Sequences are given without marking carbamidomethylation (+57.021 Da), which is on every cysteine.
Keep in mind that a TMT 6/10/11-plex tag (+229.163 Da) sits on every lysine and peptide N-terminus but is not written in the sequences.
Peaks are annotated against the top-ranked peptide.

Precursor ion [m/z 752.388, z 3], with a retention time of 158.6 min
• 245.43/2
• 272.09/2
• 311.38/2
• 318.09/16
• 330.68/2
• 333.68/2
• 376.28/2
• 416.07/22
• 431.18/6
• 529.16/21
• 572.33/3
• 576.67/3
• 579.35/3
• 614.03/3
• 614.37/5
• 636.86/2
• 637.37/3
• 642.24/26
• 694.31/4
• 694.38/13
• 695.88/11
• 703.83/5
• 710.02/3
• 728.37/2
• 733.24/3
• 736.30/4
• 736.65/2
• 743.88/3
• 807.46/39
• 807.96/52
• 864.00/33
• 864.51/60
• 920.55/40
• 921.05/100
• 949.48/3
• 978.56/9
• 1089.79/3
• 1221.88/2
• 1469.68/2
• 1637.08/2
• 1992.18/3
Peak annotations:
ion	m/z
y3-H3PO4	318.09
y3	416.07
y4-H3PO4	431.18
y4	529.16
b3	572.33
b6++	579.35
b7++	636.86
b7++ M+1	637.37
y5	642.24
b8++	694.38
b10++	807.46
b10++ M+1	807.96
b11++	864.00
b11++ M+1	864.51
b12++	920.55
Best match: ENVDKLDDLLLIDS(ph)D
Assignment confidence: high, 99%
Could also be: n/a
Formula: C89[13C]8H162N19[15N]2O37P; Monoisotopic mass: 2254.1387 Da; Explained intensity: 65%; From protein: CCR4-associated factor 16, putative (PF3D7_1434000, Q8ILC3); Organism: Plasmodium falciparum; Residues the ladder does not order: E1-V3, D4-L6, D13-D15

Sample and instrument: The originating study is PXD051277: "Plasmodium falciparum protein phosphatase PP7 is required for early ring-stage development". Source organism: Plasmodium falciparum 3D7. The sample: strain: 3D7 DiCre PP7-HA:loxP; material: schizonts (saponin-lysed parasite pellet); medium: RPMI 1640 with Albumax II in human erythrocytes; extract: SMOAC phosphopeptide enrichment, basic reversed-phase fractionation; tmt channels: vehicle (DMSO) vs rapamycin-induced PP7 disruption, 5 each; fraction: fraction 4. The sample was digested using trypsin. Setup: Orbitrap Eclipse, CID.